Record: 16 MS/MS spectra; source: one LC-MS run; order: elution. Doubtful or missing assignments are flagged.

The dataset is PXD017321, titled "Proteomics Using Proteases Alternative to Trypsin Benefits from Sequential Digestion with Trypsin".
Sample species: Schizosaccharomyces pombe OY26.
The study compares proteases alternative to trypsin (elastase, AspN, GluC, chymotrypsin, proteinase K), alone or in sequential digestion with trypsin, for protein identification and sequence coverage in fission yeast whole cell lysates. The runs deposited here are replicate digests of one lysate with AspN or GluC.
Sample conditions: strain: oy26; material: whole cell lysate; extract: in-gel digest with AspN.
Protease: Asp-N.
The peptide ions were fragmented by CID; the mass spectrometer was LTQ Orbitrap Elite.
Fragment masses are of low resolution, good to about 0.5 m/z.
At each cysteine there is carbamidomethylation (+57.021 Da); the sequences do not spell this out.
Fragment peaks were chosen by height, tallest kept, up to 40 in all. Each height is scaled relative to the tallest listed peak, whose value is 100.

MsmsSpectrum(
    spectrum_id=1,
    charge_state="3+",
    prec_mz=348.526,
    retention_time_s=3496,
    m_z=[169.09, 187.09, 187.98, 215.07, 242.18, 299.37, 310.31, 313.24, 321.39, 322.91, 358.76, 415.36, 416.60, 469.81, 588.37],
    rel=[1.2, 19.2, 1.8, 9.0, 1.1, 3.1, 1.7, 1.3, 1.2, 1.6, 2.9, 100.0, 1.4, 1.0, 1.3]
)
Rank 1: DVLQIHRY
Assignment confidence: 90%
Modifications: none
Calculated monoisotopic mass: 1042.5560 Da
Backbone bonds with an ion: 3 of 7
Order taken from the database: D1-V2, I5-Y8
Assignments:
  187.09 a_2
  215.07 b_2
  358.76 y_5++
  415.36 y_6++
  588.37 y_4

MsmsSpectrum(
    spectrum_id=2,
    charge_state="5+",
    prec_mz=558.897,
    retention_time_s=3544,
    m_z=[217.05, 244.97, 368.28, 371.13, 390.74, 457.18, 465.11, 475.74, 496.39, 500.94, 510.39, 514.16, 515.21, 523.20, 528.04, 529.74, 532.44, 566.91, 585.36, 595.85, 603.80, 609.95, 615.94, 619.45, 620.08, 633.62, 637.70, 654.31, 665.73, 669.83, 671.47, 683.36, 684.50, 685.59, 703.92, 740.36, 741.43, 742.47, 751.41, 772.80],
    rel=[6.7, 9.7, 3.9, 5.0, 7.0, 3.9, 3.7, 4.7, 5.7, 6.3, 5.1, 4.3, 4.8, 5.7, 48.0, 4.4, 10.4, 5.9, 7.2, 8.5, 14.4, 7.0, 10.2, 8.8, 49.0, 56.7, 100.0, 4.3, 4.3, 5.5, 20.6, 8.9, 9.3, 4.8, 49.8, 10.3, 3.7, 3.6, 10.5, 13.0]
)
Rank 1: DEAPKAAPLAESKKVEEKEPFYVSK
Assignment confidence: 90%
Modifications: none
Calculated monoisotopic mass: 2789.4487 Da
Backbone bonds with an ion: 6 of 24
Order taken from the database: D1-E2, A3-A7, A10-E19, P20-F21, Y22-K25
Assignments:
  244.97 b_2
  390.74 b_8++
  496.39 y_4
  523.20 b_5-H2O
  633.62 y_16+++
  671.47 y_17+++
  683.36 b_7
  684.50 b_19+++
  740.36 y_6
  741.43 y_6 isotope

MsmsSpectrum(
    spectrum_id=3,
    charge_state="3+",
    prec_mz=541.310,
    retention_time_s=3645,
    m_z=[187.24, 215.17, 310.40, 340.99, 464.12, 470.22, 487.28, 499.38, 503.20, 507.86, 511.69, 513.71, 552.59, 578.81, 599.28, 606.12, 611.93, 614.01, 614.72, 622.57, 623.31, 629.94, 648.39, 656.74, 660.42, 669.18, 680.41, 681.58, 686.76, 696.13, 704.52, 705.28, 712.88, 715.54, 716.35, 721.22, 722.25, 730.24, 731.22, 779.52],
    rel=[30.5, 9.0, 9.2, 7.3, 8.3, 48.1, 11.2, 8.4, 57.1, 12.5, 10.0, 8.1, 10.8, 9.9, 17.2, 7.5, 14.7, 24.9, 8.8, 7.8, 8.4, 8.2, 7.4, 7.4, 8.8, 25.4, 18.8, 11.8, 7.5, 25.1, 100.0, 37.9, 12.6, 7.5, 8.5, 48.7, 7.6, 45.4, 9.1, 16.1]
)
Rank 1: DVANKTTLVKLEKY
Assignment confidence: 99%
Modifications: none
Calculated monoisotopic mass: 1620.9087 Da
Backbone bonds with an ion: 10 of 13
Order taken from the database: K5-T7, L11-E12
Assignments:
  187.24 a_2
  215.17 b_2
  310.40 y_2
  340.99 y_5++
  470.22 y_12+++
  503.20 y_13+++
  552.59 y_4
  611.93 y_10++
  656.74 b_12++
  669.18 y_11++
  680.41 y_5
  704.52 y_12++
  721.22 b_13++
  730.24 b_7
  731.22 b_7 isotope
  779.52 y_6

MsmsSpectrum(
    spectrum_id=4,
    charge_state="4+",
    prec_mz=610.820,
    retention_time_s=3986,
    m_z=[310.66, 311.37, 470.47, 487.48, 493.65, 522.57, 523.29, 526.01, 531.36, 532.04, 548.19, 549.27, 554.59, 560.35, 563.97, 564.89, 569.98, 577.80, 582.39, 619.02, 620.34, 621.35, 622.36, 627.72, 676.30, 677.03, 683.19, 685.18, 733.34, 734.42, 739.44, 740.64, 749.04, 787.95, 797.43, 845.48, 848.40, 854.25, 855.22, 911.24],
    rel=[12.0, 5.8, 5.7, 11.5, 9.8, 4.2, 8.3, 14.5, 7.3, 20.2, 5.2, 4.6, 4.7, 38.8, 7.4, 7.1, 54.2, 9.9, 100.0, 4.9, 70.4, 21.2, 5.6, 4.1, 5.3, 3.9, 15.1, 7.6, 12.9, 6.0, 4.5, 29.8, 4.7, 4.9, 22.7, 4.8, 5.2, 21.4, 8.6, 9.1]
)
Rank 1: DPERSPSERPSLKIDIPANRY
Assignment confidence: 90%
Modifications: none
Calculated monoisotopic mass: 2439.2506 Da
Backbone bonds with an ion: 6 of 20
Order taken from the database: D1-L12, A18-Y21
Assignments:
  310.66 y_5++
  523.29 y_4
  569.98 b_15+++
  620.34 y_5
  621.35 y_5 isotope
  676.30 b_12++
  733.34 y_6
  734.42 y_6 isotope
  740.64 b_13++
  848.40 y_7
  854.25 b_15++
  911.24 b_16++

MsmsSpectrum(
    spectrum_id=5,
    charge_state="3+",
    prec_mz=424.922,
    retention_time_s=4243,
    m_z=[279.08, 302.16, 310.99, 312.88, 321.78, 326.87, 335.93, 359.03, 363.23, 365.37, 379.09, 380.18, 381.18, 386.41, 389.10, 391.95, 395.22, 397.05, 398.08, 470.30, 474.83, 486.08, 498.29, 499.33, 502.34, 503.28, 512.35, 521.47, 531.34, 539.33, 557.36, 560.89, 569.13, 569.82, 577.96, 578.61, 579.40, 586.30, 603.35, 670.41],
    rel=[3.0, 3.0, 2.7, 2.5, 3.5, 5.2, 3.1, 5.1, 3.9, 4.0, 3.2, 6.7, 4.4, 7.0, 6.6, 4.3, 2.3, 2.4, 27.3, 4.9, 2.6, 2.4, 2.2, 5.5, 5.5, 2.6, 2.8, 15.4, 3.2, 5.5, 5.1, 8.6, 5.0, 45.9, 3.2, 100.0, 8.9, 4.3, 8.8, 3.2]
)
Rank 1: DKLLSLTKAANV
Assignment confidence: 99%
Modifications: none
Calculated monoisotopic mass: 1271.7449 Da
Backbone bonds with an ion: 6 of 11
Order taken from the database: D1-L4, K8-A10
Assignments:
  470.30 b_4
  502.34 y_5
  521.47 b_10++
  557.36 b_5
  569.82 b_11-H2O++ or b_11-NH3++
  578.61 b_11++
  603.35 y_6
  670.41 b_6

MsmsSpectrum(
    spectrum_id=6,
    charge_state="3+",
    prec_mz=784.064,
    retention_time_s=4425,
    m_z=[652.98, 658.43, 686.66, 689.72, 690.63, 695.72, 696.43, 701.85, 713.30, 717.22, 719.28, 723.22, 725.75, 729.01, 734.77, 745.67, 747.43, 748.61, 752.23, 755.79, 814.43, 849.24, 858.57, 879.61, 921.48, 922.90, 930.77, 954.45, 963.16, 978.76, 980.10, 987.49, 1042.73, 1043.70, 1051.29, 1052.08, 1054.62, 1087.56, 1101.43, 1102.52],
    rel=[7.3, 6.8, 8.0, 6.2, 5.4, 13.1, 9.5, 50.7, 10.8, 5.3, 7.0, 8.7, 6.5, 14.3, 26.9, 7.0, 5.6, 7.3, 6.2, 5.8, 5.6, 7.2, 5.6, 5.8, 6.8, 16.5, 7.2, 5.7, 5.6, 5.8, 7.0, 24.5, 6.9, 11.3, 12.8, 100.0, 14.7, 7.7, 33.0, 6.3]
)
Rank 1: DKTVSGLIKARANNNNFEEVM
Assignment confidence: 90%
Modifications: none
Calculated monoisotopic mass: 2349.1747 Da
Backbone bonds with an ion: 5 of 20
Order taken from the database: D1-I8, K9-F17
Assignments:
  701.85 b_19+++
  734.77 b_14++ or b_20+++
  814.43 b_8
  922.90 b_17++
  987.49 b_18++
  1101.43 b_20++

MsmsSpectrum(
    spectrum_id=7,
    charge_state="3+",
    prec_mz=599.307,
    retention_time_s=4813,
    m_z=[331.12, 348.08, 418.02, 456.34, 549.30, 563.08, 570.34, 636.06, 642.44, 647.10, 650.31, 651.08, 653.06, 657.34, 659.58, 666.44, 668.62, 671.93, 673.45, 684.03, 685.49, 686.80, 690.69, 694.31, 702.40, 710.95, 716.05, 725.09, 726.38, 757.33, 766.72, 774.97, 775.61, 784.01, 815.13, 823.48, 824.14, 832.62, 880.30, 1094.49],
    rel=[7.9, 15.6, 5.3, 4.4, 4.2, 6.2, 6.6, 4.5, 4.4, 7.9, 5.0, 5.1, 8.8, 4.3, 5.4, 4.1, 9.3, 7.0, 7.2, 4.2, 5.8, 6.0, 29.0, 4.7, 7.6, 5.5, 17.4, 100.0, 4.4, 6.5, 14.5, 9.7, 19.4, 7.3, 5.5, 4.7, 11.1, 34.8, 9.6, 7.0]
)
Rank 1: DDGAKTYELTKIITNN
Assignment confidence: 90%
Modifications: none
Calculated monoisotopic mass: 1794.9000 Da
Backbone bonds with an ion: 6 of 15
Order taken from the database: D1-E8, L9-T10, K11-I12
Assignments:
  348.08 y_3
  668.62 b_12++
  702.40 y_6
  716.05 b_13-H2O++
  725.09 b_13++
  766.72 b_14-H2O++ or b_14-NH3++
  775.61 b_14++
  832.62 b_15++
  880.30 b_8
  1094.49 b_10

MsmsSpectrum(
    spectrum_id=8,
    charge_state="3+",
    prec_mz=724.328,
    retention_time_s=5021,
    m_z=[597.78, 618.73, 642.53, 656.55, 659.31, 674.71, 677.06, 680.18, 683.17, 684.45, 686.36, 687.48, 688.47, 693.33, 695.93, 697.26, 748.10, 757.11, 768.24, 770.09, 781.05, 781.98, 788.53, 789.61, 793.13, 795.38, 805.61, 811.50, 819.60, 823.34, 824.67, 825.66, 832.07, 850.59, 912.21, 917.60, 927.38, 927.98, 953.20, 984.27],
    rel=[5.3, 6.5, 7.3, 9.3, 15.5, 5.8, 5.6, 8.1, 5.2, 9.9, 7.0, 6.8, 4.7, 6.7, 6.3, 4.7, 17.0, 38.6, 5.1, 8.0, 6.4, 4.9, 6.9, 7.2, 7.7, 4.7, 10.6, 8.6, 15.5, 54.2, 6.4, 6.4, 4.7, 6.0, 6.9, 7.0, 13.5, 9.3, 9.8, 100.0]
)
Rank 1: DNSHVSHTELYTQPEDIW
Assignment confidence: 90%
Modifications: none
Calculated monoisotopic mass: 2169.9603 Da
Backbone bonds with an ion: 4 of 17
Order taken from the database: D1-Q13, E15-D16
Assignments:
  656.55 b_17+++
  659.31 y_5
  748.10 b_13-H2O++
  757.11 b_13++
  805.61 b_14++
  927.38 b_16++
  984.27 b_17++

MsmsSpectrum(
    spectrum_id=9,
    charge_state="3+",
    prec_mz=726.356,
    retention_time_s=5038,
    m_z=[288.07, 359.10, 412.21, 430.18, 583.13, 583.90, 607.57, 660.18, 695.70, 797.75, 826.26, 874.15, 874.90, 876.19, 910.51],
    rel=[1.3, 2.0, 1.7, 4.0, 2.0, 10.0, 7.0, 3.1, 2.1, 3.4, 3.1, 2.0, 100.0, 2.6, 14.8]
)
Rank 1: DDGAAPGGFAPSFRGGFGRPVAA
Assignment confidence: 90%
Modifications: none
Calculated monoisotopic mass: 2176.0450 Da
Backbone bonds with an ion: 7 of 22
Order taken from the database: D1-G3, G8-F9, P11-A23
Assignments:
  288.07 b_3
  359.10 b_4
  430.18 b_5
  660.18 y_13++
  695.70 y_14++
  797.75 y_16++
  826.26 y_17++
  874.90 y_18++

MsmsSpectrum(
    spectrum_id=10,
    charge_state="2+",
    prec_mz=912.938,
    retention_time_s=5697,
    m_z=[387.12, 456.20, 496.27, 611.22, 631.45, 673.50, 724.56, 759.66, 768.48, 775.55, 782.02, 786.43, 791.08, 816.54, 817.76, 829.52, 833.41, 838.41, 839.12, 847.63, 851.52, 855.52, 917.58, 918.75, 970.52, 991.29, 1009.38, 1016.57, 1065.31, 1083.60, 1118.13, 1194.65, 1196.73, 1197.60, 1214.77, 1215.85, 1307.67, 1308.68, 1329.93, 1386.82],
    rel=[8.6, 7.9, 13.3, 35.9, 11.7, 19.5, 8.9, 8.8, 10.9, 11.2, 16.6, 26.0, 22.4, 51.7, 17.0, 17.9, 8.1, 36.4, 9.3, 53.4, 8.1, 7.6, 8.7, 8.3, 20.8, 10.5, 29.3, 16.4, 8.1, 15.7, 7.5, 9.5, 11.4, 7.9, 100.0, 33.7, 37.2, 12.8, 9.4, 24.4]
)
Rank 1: DCYGDPTVTGKIGTDIL
Assignment confidence: 99%
Modifications: only the fixed ones
Calculated monoisotopic mass: 1823.8611 Da
Backbone bonds with an ion: 13 of 16
Order taken from the database: P6-T7, G13-D15
Assignments:
  496.27 b_4
  611.22 b_5
  631.45 y_6
  759.66 y_7
  775.55 y_15++
  791.08 b_15++
  816.54 y_8
  847.63 b_16++
  855.52 y_16++
  917.58 y_9
  1009.38 b_9
  1016.57 y_10
  1194.65 b_11
  1196.73 y_12-H2O
  1197.60 y_12-H2O isotope
  1214.77 y_12
  1215.85 y_12 isotope
  1307.67 b_12
  1308.68 b_12 isotope
  1329.93 y_13
  1386.82 y_14

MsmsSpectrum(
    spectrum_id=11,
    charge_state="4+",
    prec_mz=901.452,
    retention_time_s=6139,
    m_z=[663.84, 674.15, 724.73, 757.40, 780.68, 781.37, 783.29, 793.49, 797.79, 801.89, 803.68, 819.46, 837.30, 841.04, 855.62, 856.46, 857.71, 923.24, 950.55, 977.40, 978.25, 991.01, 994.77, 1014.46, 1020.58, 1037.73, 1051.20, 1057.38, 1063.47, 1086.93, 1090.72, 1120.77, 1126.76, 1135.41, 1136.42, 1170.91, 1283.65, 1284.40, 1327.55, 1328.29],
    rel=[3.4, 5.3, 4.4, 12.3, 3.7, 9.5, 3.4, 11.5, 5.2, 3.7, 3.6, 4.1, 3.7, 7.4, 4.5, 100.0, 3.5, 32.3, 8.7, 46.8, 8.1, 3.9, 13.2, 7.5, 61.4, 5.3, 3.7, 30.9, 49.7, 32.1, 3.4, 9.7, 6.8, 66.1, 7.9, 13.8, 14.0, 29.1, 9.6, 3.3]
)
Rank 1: DETAQEYLSPEAPALPWKEVTARVIKAESSSEA
Assignment confidence: 90%
Modifications: none
Calculated monoisotopic mass: 3601.7788 Da
Backbone bonds with an ion: 9 of 32
Order taken from the database: D1-E6, P10-E11, P13-A14, P16-R23, V24-A33
Assignments:
  674.15 b_6
  757.40 y_21+++
  819.46 b_7-H2O
  837.30 b_7
  856.46 y_24+++
  923.24 y_26+++
  950.55 b_8
  977.40 y_27+++
  994.77 y_18++
  1020.58 y_10
  1051.20 y_19++
  1086.93 y_20++ or y_30+++
  1135.41 y_21++
  1170.91 y_22++
  1327.55 y_25++

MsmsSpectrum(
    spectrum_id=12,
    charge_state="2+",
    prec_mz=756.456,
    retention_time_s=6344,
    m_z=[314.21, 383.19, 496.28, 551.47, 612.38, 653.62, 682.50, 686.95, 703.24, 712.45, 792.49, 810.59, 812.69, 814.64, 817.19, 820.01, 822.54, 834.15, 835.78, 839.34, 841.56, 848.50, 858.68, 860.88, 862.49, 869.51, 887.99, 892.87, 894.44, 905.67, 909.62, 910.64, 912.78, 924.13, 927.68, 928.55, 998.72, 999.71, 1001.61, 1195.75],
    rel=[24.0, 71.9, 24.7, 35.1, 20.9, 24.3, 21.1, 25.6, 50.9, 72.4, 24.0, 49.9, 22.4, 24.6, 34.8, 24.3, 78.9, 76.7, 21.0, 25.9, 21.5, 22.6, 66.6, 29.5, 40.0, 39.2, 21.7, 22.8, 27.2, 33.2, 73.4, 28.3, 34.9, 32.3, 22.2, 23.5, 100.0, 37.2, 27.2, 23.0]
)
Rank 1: [+42.0106]-SLASLPLEKLTKVA
Assignment confidence: 60%
Assignments:
  314.21 b_3
  383.19 b_4-H2O
  496.28 b_5-H2O
  998.72 y_9
  999.71 y_9 isotope
  1195.75 b_11

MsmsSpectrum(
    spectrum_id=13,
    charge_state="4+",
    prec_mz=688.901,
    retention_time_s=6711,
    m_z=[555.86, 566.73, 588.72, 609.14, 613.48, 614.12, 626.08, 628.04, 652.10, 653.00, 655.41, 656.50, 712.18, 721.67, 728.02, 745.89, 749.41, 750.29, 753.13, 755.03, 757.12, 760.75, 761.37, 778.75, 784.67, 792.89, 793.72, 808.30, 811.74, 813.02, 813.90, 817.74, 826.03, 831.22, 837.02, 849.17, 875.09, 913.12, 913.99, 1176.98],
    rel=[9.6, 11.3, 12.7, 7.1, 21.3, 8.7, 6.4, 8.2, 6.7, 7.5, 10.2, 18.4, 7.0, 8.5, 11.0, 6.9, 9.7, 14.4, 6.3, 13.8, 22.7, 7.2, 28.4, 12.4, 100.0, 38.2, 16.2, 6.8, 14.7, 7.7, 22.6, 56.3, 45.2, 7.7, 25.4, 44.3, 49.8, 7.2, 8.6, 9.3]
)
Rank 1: DKVTPASISKVVSSLLAKPASTVAVGNL
Assignment confidence: 90%
Modifications: none
Calculated monoisotopic mass: 2751.5746 Da
Backbone bonds with an ion: 7 of 27
Order taken from the database: D1-V12, S13-L15, L16-A17, P19-T22, V23-A24, G26-L28
Assignments:
  566.73 b_17+++
  609.14 b_18+++
  613.48 b_12++
  655.41 y_7-H2O
  728.02 b_22+++
  757.12 b_15++
  784.67 b_24+++
  813.90 y_17++ or b_16++
  817.74 b_25+++
  849.17 b_17++
  913.12 b_18++

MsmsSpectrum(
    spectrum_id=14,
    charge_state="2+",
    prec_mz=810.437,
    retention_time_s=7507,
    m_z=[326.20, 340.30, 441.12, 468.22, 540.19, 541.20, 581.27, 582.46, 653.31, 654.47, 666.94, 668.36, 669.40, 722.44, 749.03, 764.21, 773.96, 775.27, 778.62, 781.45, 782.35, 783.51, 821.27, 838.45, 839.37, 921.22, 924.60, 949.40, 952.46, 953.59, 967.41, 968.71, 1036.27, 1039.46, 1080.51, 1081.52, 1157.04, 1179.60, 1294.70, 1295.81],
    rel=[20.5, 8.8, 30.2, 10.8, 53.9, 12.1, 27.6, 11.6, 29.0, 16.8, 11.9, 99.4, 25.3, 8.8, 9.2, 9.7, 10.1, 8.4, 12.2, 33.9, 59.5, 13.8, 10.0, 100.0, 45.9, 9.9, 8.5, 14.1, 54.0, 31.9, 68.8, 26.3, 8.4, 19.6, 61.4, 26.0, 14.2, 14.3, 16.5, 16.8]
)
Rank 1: DPIDVIEGISLQALH
Assignment confidence: 99%
Modifications: none
Calculated monoisotopic mass: 1618.8566 Da
Backbone bonds with an ion: 10 of 14
Order taken from the database: D1-I3, A13-H15
Assignments:
  326.20 b_3
  340.30 y_3
  441.12 b_4
  468.22 y_4
  540.19 b_5
  541.20 b_5 isotope
  581.27 y_5
  582.46 y_5 isotope
  653.31 b_6
  668.36 y_6
  669.40 y_6 isotope
  781.45 y_7
  782.35 b_7
  783.51 b_7 isotope
  821.27 b_8-H2O
  838.45 y_8
  949.40 y_9-H2O
  952.46 b_9
  953.59 b_9 isotope
  967.41 y_9
  1039.46 b_10
  1080.51 y_10
  1081.52 y_10 isotope
  1179.60 y_11
  1294.70 y_12
  1295.81 y_12 isotope

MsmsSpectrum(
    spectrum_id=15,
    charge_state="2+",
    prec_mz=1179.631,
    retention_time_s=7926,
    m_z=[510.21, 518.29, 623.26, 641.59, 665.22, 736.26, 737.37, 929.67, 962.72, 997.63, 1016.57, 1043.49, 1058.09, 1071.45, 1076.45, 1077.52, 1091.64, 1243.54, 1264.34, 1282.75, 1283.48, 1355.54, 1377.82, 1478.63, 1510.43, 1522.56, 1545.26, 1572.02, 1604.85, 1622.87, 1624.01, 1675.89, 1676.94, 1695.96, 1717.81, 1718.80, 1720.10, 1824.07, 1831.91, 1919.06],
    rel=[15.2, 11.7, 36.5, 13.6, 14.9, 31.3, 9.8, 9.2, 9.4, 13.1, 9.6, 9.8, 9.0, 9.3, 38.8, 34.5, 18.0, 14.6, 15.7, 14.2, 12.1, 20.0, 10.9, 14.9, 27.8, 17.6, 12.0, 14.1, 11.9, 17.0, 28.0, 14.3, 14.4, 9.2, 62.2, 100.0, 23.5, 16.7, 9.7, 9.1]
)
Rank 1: DVLLSIPVGSSTINLLAFNGAQE
Assignment confidence: 90%
Modifications: none
Calculated monoisotopic mass: 2357.2478 Da
Backbone bonds with an ion: 6 of 22
Order taken from the database: D1-I6, P7-S10, S11-I13, N14-L16, N19-E23
Assignments:
  510.21 b_5-H2O
  518.29 y_5
  623.26 b_6-H2O
  665.22 y_6
  736.26 y_7
  737.37 y_7 isotope
  1076.45 y_10
  1282.75 b_13
  1377.82 y_13
  1604.85 b_16-H2O
  1622.87 b_16
  1675.89 b_17-H2O
  1717.81 y_17

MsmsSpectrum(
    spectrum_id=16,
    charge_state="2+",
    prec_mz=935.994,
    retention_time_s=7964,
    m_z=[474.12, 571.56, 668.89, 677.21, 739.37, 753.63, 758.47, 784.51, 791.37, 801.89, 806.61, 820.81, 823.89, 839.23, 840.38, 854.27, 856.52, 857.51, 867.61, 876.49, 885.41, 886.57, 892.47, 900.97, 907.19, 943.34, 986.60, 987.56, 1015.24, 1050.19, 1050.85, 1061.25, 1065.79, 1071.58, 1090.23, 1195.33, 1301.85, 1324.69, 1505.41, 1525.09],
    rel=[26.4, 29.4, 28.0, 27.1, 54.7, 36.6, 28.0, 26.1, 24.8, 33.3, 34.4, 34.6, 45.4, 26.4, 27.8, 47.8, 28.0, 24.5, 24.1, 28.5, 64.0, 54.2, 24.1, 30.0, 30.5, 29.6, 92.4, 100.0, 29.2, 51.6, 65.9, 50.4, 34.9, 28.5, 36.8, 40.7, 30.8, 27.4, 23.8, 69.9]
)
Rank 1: DTLGALWQPVLETVSLE
Assignment confidence: 60%
Assignments:
  571.56 b_6
  677.21 y_6
  739.37 b_7-H2O
  867.61 b_8-H2O
  885.41 b_8
  986.60 y_9